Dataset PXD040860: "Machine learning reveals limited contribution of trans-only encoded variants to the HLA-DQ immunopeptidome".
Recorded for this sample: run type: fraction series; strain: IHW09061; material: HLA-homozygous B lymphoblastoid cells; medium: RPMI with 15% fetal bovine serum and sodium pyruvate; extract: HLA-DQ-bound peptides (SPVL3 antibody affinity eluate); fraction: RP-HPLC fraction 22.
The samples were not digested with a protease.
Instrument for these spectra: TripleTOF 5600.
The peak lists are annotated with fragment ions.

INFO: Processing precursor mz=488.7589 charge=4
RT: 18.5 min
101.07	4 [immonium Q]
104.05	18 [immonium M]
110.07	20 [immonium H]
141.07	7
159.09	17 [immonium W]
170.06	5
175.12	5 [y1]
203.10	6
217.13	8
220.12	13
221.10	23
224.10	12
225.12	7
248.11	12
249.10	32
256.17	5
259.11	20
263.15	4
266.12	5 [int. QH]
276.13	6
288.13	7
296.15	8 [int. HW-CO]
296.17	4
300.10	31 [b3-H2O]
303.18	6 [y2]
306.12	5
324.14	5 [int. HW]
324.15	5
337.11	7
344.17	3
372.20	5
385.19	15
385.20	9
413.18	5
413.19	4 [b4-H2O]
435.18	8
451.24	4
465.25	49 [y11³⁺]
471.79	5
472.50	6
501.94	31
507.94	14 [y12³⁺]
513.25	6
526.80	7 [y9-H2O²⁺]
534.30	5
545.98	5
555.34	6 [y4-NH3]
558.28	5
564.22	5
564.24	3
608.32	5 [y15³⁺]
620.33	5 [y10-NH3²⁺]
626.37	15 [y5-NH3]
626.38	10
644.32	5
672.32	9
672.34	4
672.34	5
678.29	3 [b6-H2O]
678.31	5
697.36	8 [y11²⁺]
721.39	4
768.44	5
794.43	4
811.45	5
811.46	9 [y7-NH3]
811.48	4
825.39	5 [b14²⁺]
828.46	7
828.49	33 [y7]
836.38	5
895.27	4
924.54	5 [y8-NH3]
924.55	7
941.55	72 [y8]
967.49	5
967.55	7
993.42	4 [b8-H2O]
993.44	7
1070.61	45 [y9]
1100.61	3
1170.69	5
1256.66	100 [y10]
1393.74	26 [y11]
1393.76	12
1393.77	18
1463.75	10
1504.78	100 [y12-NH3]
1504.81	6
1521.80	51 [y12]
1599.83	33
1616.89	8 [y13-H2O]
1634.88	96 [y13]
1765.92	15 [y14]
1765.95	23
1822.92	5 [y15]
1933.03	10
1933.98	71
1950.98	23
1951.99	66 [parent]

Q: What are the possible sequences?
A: EGMLQHWELGQALRQR 0.99

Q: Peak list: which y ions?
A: y1, y2, y7, y8, y9, y10, y11, y12, y13, y14 and y15.

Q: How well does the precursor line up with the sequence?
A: The calculated m/z comes out at 488.7534, for an error of +11.2 ppm.

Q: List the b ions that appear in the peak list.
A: b14.

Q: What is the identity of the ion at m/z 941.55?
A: mz=941.55; ion=y8; description=the last 8 residues (LGQALRQR), charge 1+